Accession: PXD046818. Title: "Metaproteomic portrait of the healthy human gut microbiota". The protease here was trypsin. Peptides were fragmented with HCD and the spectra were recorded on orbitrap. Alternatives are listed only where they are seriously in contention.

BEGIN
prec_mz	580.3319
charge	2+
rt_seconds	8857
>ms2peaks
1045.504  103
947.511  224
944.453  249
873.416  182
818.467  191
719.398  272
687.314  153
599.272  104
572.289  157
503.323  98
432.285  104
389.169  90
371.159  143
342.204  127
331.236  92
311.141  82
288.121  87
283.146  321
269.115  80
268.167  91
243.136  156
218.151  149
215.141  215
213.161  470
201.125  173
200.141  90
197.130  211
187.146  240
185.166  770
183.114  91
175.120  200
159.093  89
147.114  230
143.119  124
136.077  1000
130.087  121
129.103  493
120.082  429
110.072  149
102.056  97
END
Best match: VLEVSEATIAK
Probability: 99%
Formula: C51H90N12O18; Precursor mass error: -0.3 ppm; Share of listed intensity explained: 46%; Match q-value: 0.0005
Fragment assignments: 102.056 immonium E | 129.103 y1-H2O | 130.087 y1-NH3 | 147.114 y1 | 185.166 a2 | 200.141 y2-H2O | 201.125 y2-NH3 | 213.161 b2 | 218.151 y2 | 288.121 int(SEA) | 331.236 y3 | 342.204 b3 | 389.169 int(SEAT) | 432.285 y4 | 503.323 y5 | 719.398 y7 | 818.467 y8 | 947.511 y9